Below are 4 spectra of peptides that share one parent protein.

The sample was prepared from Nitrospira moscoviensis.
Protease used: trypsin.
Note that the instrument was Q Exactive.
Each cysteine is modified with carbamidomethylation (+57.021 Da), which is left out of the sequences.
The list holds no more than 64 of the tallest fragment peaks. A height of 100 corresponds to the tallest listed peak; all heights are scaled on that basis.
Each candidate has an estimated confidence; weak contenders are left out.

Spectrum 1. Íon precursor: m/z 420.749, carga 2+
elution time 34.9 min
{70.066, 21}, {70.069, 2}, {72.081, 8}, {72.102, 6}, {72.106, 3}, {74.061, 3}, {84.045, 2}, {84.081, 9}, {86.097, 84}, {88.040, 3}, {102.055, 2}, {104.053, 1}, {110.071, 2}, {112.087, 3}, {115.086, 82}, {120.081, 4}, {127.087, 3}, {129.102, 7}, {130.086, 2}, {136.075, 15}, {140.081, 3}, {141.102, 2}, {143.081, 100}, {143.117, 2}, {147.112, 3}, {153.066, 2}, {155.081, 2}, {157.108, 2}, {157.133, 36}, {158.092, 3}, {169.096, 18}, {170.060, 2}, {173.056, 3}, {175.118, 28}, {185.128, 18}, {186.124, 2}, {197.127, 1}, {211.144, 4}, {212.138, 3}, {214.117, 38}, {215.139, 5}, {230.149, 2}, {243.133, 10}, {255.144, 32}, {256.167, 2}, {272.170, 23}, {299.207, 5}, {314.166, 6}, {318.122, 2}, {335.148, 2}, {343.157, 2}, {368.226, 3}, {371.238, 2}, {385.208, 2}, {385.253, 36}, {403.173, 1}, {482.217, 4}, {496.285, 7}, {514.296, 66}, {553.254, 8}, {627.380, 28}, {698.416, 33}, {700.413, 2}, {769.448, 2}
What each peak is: 175.12 y1, 272.17 y2, 385.25 y3, 514.30 y4, 627.38 y5, 698.42 y6, 769.45 y7, 143.08 b2, 214.12 b3, 157.11 y1-H2O, 158.09 y1-NH3, 255.14 y2-NH3, 368.23 y3-NH3, 496.29 y4-H2O, 115.09 a2, 186.12 a3, 157.13 internal-AL-CO, 185.13 internal-AL, 211.14 internal-LP, 215.14 internal-LE-CO, 243.13 internal-LE, 256.17 internal-AAL, 385.21 internal-AALE, 70.07 imm(P), 84.05 imm(E-H2O), 86.10 imm(L/I), 102.06 imm(E), 112.09 imm(R-NH3)
Proposed peptide: AAALELPR
Estimated confidence: 0.99
Other candidates: none close

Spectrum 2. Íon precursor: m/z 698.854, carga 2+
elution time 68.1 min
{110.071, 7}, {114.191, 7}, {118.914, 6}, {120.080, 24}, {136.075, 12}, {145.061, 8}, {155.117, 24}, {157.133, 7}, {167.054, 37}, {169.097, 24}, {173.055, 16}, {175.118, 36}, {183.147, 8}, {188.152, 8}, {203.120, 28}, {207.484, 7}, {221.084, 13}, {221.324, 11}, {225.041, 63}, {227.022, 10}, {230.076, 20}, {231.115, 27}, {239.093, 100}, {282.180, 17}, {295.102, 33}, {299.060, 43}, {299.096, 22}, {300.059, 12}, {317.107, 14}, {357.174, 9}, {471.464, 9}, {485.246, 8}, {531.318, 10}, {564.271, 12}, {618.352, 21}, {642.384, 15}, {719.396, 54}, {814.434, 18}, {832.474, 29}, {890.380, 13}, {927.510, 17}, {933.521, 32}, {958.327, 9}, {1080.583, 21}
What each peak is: 175.12 y1, 531.32 y5, 618.35 y6, 719.40 y7, 832.47 y8, 933.52 y9, 1080.58 y10, 173.06 b2, 230.08 b3, 317.11 b4, 299.10 b4-H2O, 145.06 a2, 120.08 imm(F)
Proposed peptide: DGGSFTLTSGVLSR
Estimated confidence: 0.99
Other candidates: none close

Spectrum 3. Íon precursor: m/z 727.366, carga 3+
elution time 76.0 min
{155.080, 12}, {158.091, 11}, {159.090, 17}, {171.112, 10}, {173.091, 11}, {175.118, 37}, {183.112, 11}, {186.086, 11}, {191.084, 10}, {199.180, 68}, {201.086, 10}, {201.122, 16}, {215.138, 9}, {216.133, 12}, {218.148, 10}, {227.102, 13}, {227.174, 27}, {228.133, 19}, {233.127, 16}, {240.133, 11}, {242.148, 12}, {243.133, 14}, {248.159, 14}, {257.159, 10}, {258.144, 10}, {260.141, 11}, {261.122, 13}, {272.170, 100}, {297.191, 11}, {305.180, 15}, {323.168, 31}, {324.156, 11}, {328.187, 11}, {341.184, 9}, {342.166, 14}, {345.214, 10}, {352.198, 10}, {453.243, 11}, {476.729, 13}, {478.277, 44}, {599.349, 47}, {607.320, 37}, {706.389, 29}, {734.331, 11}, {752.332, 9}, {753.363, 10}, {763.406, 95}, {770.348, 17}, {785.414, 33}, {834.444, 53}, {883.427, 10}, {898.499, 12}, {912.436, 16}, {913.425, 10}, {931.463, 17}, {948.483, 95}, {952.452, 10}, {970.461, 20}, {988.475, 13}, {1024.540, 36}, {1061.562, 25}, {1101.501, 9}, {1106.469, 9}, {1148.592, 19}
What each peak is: 175.12 y1, 478.28 y4, 607.32 y5, 706.39 y6, 763.41 y7, 834.44 y8, 948.48 y9, 1061.56 y10, 227.10 b2, 988.48 b10, 158.09 y1-NH3, 257.16 y2-NH3, 931.46 y9-NH3, 342.17 b7-H2O²⁺, 770.35 b8-H2O, 883.43 b9-H2O, 970.46 b10-H2O, 1101.50 b11-H2O, 183.11 internal-SI-H2O, 186.09 internal-NA, 201.12 internal-SI, 228.13 internal-IN, 260.14 internal-MK
Proposed peptide: EPMKGSASISMINAGVEGFVR
Estimated confidence: 0.99
Other candidates: none close

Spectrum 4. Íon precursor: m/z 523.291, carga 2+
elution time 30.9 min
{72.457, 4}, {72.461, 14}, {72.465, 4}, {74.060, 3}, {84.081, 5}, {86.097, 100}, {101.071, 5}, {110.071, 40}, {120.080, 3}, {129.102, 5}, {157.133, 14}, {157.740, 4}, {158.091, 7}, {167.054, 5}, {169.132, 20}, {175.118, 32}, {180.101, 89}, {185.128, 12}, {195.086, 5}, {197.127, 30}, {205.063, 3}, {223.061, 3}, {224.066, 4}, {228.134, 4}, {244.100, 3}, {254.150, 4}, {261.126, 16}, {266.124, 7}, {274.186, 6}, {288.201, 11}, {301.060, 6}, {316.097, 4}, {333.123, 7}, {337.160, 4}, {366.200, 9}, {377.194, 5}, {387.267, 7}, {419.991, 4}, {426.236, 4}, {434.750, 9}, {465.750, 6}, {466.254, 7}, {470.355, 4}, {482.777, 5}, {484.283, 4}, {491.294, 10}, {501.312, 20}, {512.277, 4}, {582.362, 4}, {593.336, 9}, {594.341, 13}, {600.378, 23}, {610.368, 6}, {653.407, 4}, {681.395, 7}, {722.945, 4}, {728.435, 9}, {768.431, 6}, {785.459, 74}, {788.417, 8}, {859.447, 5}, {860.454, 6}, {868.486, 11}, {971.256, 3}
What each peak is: 175.12 y1, 274.19 y2, 387.27 y3, 501.31 y4, 600.38 y5, 728.44 y6, 785.46 y7, 261.13 b2, 158.09 y1-NH3, 484.28 y4-NH3, 768.43 y7-NH3, 197.13 b2-CH4SO, 254.15 b3-CH4SO, 491.29 precursor-CH4SO²⁺, 333.12 internal-M[+15.9949]GQ, 86.10 imm(L/I), 101.07 imm(Q)
Proposed peptide: LM[+15.9949]GQVNLVR
Estimated confidence: 0.99
Other candidates: none close

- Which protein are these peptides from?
  Aklaviketone reductase (NITMOv2_2254, A0A0K2GCI7).

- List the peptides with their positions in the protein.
  LMGQVNLVR (87-95), DGGSFTLTSGVLSR (103-116), EPMKGSASISMINAGVEGFVR (117-137), AAALELPR (138-145).

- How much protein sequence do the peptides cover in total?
  Covered: 52 of 200 residues = 26%.